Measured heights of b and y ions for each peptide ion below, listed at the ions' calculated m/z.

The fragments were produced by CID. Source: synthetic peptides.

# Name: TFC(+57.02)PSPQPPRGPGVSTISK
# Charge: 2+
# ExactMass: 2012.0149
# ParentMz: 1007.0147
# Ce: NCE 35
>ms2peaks
347.2289(300) (y_3)
409.1540(400) (b_3)
448.2766(400) (y_4)
506.2068(100) (b_4)
535.3086(1000) (y_5)
549.8170(200) (y_11++)
593.2388(300) (b_5)
598.3433(800) (y_12++)
634.3770(300) (y_6)
661.8192(400) (b_12++)
662.3726(200) (y_13++)
690.2916(200) (b_6)
691.3985(300) (y_7)
710.8990(1300) (y_14++)
739.8641(500) (b_14++)
754.4150(1000) (y_15++)
783.3801(700) (b_15++)
788.4512(1100) (y_8)
802.9414(6899) (y_16++)
818.3502(1899) (b_7)
833.9039(500) (b_16++)
845.4727(900) (y_9)
882.9567(6499) (y_17++)
890.4460(1700) (b_17++)
915.4029(400) (b_8)
933.9620(900) (b_18++)
956.4909(600) (y_18++)
1098.6266(600) (y_11)
1168.5568(800) (b_10)
1195.6793(10000) (y_12)
1225.5782(800) (b_11)
1323.7379(400) (y_13)
1379.6525(200) (b_13)
1420.7906(3101) (y_14)
1478.7209(1300) (b_14)
1507.8228(500) (y_15)
1565.7529(600) (b_15)
1604.8755(2300) (y_16)
1666.8007(400) (b_16)
1764.9061(200) (y_17)
1779.8846(1400) (b_17)
1866.9167(300) (b_18)

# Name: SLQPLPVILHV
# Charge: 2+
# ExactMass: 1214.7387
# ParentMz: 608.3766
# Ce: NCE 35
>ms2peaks
201.1234(400) (b_2)
255.1452(100) (y_2)
329.1819(1600) (b_3)
339.2209(200) (y_6++)
368.2292(200) (y_3)
444.2893(100) (y_8++)
481.3133(600) (y_4)
508.3186(4800) (y_9++)
539.3188(600) (b_5)
549.8372(300) (b_10++)
580.3817(100) (y_5)
677.4344(1100) (y_6)
735.4399(200) (b_7)
790.5186(100) (y_7)
887.5713(10000) (y_8)
1015.6299(200) (y_9)

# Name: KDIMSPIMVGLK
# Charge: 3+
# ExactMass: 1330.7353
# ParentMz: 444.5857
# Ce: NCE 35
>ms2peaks
208.6470(200) (y_4++)
244.1292(200) (b_2)
244.6305(100) (b_4++)
260.1969(400) (y_2)
274.1673(1300) (y_5++)
288.1465(500) (b_5++)
317.2183(1200) (y_3)
330.7093(200) (y_6++)
336.6729(1200) (b_6++)
357.2133(300) (b_3)
379.2357(10000) (y_7++)
393.2149(1500) (b_7++)
416.2867(1801) (y_4)
422.7517(1400) (y_8++)
458.7352(600) (b_8++)
488.2537(1100) (b_4)
508.2694(900) (b_9++)
536.7801(300) (b_10++)
547.3272(4199) (y_5)
575.2858(2800) (b_5)
593.3221(300) (b_11++)
660.4113(800) (y_6)
672.3385(1200) (b_6)
757.4641(1000) (y_7)
785.4226(900) (b_7)
916.4631(200) (b_8)

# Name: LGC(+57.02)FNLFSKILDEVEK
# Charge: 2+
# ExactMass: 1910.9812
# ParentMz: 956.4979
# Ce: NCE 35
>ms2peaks
276.1554(300) (y_2)
331.1435(700) (b_3)
375.2238(1300) (y_3)
478.2119(200) (b_4)
487.2819(400) (y_8++)
504.2664(6401) (y_4)
530.7979(200) (y_9++)
534.2708(100) (b_9++)
590.8128(300) (b_10++)
592.2548(1000) (b_5)
604.3321(200) (y_10++)
619.2933(2800) (y_5)
647.3549(200) (b_11++)
660.8741(500) (y_11++)
704.8683(800) (b_12++)
705.3389(1600) (b_6)
717.8956(500) (y_12++)
732.3774(4099) (y_6)
769.3896(700) (b_13++)
791.4298(1500) (y_13++)
818.9238(500) (b_14++)
845.4615(3999) (y_7)
852.4073(1300) (b_7)
871.4451(2900) (y_14++)
883.4451(500) (b_15++)
899.9558(2200) (y_15++)
939.4393(900) (b_8)
973.5565(1899) (y_8)
1060.5885(7202) (y_9)
1067.5343(1200) (b_9)
1180.6183(3101) (b_10)
1207.6569(8799) (y_10)
1293.7024(2500) (b_11)
1320.7410(2800) (y_11)
1408.7294(10000) (b_12)
1434.7838(2500) (y_12)
1537.7720(1400) (b_13)
1581.8523(900) (y_13)
1636.8403(1801) (b_14)
1765.8829(1000) (b_15)

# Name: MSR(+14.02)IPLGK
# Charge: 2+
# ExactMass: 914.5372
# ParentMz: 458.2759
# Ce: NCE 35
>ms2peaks
147.1128(900) (y_1)
204.1343(3301) (y_2)
219.0798(100) (b_2)
300.1703(800) (b_5++)
317.2183(1400) (y_3)
349.2396(200) (y_6++)
356.7124(200) (b_6++)
385.2231(400) (b_7++)
389.1966(1300) (b_3)
392.7556(1899) (y_7++)
414.2711(3101) (y_4)
502.2806(3201) (b_4)
527.3552(800) (y_5)
599.3334(400) (b_5)
697.4719(400) (y_6)
712.4174(10000) (b_6)
769.4389(6802) (b_7)
784.5040(900) (y_7)

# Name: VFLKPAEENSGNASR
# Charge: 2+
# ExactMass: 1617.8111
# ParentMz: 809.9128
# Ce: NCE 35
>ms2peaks
247.1441(400) (b_2)
360.2282(400) (b_3)
488.3231(100) (b_4)
566.2549(500) (y_11++)
630.3024(1200) (y_12++)
686.8444(700) (y_13++)
705.3275(300) (y_7)
760.3786(300) (y_14++)
785.4556(200) (b_7)
834.3701(500) (y_8)
914.4982(100) (b_8)
963.4126(200) (y_9)
1034.4497(300) (y_10)
1115.5731(100) (b_10)
1131.5026(10000) (y_11)
1259.5974(300) (y_12)
1372.6815(100) (y_13)

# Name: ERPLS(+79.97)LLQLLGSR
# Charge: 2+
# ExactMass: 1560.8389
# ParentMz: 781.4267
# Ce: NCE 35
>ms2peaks
262.1510(400) (y_2)
286.1510(2500) (b_2)
319.1725(5000) (y_3)
432.2565(3201) (y_4)
450.2873(300) (y_8++)
496.2878(2500) (b_4)
545.3406(4099) (y_5)
565.8021(1500) (b_9++)
590.3285(100) (y_10++)
622.3441(200) (b_10++)
638.8549(200) (y_11++)
650.8549(700) (b_11++)
663.2862(400) (b_5)
673.3992(4800) (y_6)
694.3709(500) (b_12++)
716.9055(3999) (y_12++)
786.4832(1000) (y_7)
889.4543(500) (b_7)
899.5673(3799) (y_8)
1017.5129(800) (b_8)
1066.5657(1600) (y_9)
1130.5969(500) (b_9)
1179.6497(800) (y_10)
1243.6810(1200) (b_10)
1276.7025(10000) (y_11)
1387.7345(100) (b_12)

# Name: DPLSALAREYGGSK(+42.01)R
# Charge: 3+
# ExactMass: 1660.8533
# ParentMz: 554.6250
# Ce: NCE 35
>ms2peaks
213.0870(400) (b_2)
245.1426(100) (y_4++)
273.6534(200) (y_5++)
326.1711(1700) (b_3)
355.1850(700) (y_6++)
413.2031(2600) (b_4)
419.7063(100) (y_7++)
432.2565(200) (y_3)
477.2562(2300) (b_9++)
484.2402(1300) (b_5)
489.2780(1000) (y_4)
497.7569(1899) (y_8++)
533.2755(4299) (y_9++)
546.2994(3799) (y_5)
587.2986(1000) (b_11++)
589.8174(4700) (y_10++)
597.3243(1300) (b_6)
615.8093(300) (b_12++)
625.3360(4900) (y_11++)
668.3614(10000) (b_7)
709.3628(1200) (y_6)
725.3940(2500) (y_13++)
824.4625(300) (b_8)
838.4053(800) (y_7)
953.5051(1500) (b_9)

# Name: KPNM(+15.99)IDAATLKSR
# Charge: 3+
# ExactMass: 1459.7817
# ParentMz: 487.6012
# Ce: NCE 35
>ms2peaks
175.1190(454) (y_1)
226.1550(682) (b_2)
244.1203(454) (b_4++)
252.1686(682) (y_4++)
262.1510(2273) (y_2)
302.6925(3181) (y_5++)
358.1758(454) (b_6++)
373.7296(10000) (y_7++)
390.2459(6138) (y_3)
393.6944(454) (b_7++)
429.2129(227) (b_8++)
431.2431(454) (y_8++)
503.3300(4546) (y_4)
561.3028(909) (y_10++)
600.3174(454) (b_5)
604.3777(5000) (y_5)
618.3243(2500) (y_11++)
666.8506(5454) (y_12++)
675.4148(1136) (y_6)
715.3444(4546) (b_6)
746.4519(1136) (y_7)
786.3815(1591) (b_7)
857.4186(1364) (b_8)
861.4789(682) (y_8)
958.4662(682) (b_9)
974.5629(227) (y_9)
1071.5503(454) (b_10)